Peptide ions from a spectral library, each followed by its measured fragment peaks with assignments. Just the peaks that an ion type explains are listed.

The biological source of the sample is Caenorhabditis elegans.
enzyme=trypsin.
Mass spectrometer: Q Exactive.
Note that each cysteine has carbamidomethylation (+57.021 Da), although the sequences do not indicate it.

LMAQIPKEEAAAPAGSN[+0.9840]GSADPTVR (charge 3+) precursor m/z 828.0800
217.136 77 a2
226.119 49 int PAG
245.131 65 b2
444.223 92 b4
472.288 999 y4
557.307 167 b5
606.291 102 y13-H2O 2+
615.293 622 y13 2+
626.313 280 int PKEEAA
650.805 57 y14 2+
658.345 60 y6
745.380 76 y7
802.403 307 y8
917.439 294 y9
1004.463 269 y10
1061.482 324 y11
1229.569 538 y13
1253.642 242 b12
Confidence: high, 99%